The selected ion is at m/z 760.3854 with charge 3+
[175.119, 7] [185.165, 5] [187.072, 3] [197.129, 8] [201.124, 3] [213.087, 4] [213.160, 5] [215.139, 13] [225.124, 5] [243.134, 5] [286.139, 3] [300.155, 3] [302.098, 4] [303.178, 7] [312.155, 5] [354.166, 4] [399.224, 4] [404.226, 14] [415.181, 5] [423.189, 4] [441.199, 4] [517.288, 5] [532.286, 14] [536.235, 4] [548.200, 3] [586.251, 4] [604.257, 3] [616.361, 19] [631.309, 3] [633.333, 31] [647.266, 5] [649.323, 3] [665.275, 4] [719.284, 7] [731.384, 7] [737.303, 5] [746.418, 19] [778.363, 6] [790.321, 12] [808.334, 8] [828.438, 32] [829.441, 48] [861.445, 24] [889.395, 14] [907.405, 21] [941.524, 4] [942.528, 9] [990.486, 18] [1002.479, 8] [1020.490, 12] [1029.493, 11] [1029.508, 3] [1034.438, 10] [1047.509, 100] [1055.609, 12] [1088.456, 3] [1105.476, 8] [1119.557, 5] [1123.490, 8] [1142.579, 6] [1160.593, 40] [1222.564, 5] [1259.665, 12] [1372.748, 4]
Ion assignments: 175.119: y1, 303.178: y3, 404.226: y4, 532.286: y5, 633.333: y6, 746.418: y7, 861.445: y8, 990.486: y9, 1047.509: y10, 1160.593: y11, 1259.665: y12, 1372.748: y13, 829.441: y16^2+, 243.134: b2, 737.303: b6, 808.334: b7, 907.405: b8, 1020.490: b9, 1119.557: b10, 1029.493: y10-H2O, 1142.579: y11-H2O, 225.124: b2-H2O, 354.166: b3-H2O, 441.199: b4-H2O, 604.257: b5-H2O, 719.284: b6-H2O, 790.321: b7-H2O, 889.395: b8-H2O, 1002.479: b9-H2O, 215.139: a2, 185.165: internal-VL-CO, 187.072: internal-DA, 213.160: internal-VL, 286.139: internal-DAV, 300.155: internal-LGE, 302.098: internal-GED, 399.224: internal-DAVL, 415.181: internal-LGED
Putative peptide: EIESYDAVLVLGEDLTQTGAR (confidence 0.99)
Elemental formula: C98H159N25O37; Cleavages seen: 16 of 20; Neutral mass: 2278.134 Da; Order not shown by the fragments: E1-I2, E3-Y5, G19-A20

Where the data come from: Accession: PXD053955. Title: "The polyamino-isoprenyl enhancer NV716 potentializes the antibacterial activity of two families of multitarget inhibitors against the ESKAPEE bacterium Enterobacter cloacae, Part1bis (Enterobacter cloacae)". Sampled organism(s): Enterobacter cloacae. Experimental condition: strain: ATCC 23355; material: cell lysate; extract: streptavidin enrichment of click-labelled proteins. The protein sample was treated with trypsin for digestion. Spectra from Q Exactive Plus. Fragment peaks have been charge-reduced to 1+ wherever their charge could be determined.